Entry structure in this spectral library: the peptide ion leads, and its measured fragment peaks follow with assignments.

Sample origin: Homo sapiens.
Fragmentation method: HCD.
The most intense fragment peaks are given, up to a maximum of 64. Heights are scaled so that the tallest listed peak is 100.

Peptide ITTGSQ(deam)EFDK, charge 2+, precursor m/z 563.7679
m/z 110.072 intensidad 6.8
m/z 120.082 intensidad 5.2 = Imm-F
m/z 129.103 intensidad 15.0 = y1-H2O
m/z 130.087 intensidad 7.2 = y1-NH3
m/z 136.076 intensidad 5.1
m/z 141.103 intensidad 7.4
m/z 142.123 intensidad 16.8
m/z 147.113 intensidad 13.9 = y1
m/z 152.107 intensidad 2.6
m/z 157.098 intensidad 4.2
m/z 159.078 intensidad 2.5 = internal TG
m/z 169.098 intensidad 12.5
m/z 169.134 intensidad 8.0
m/z 175.107 intensidad 3.3 = internal TT-CO
m/z 175.120 intensidad 5.6
m/z 183.149 intensidad 2.1
m/z 185.093 intensidad 2.3 = internal TT-H2O
m/z 187.145 intensidad 43.4 = a2
m/z 197.129 intensidad 17.4 = b2-H2O
m/z 201.124 intensidad 2.0
m/z 203.104 intensidad 2.6 = internal TT
m/z 213.087 intensidad 2.1
m/z 215.140 intensidad 25.0 = b2
m/z 255.019 intensidad 2.0
m/z 262.140 intensidad 8.6 = y2
m/z 268.166 intensidad 2.2
m/z 284.008 intensidad 3.2
m/z 298.176 intensidad 5.4 = b3-H2O
m/z 301.186 intensidad 8.0
m/z 313.025 intensidad 4.4
m/z 373.210 intensidad 6.9 = b4
m/z 409.210 intensidad 14.7 = y3
m/z 447.697 intensidad 12.9 = y8-H2O++
m/z 465.740 intensidad 6.1
m/z 476.207 intensidad 2.3
m/z 486.187 intensidad 2.5
m/z 489.215 intensidad 51.6
m/z 520.246 intensidad 2.4 = y4-H2O
m/z 527.288 intensidad 5.8
m/z 538.252 intensidad 11.1 = y4
m/z 545.756 intensidad 7.5
m/z 554.766 intensidad 2.1 = precursor-H2O++
m/z 568.348 intensidad 2.3
m/z 593.308 intensidad 4.2
m/z 622.788 intensidad 2.3
m/z 667.298 intensidad 6.8 = y5
m/z 707.361 intensidad 4.3
m/z 708.351 intensidad 2.5
m/z 715.373 intensidad 2.1
m/z 728.396 intensidad 7.6
m/z 754.327 intensidad 14.5 = y6
m/z 766.294 intensidad 5.5
m/z 811.347 intensidad 34.9 = y7
m/z 839.439 intensidad 2.1
m/z 855.501 intensidad 2.1
m/z 857.440 intensidad 7.9
m/z 894.380 intensidad 4.2 = y8-H2O
m/z 912.396 intensidad 100.0 = y8
m/z 956.522 intensidad 7.8
m/z 960.401 intensidad 2.2
m/z 977.425 intensidad 4.5
m/z 995.437 intensidad 5.5 = y9-H2O
m/z 1013.444 intensidad 47.7 = y9
m/z 1023.433 intensidad 4.5
Confidence: 99%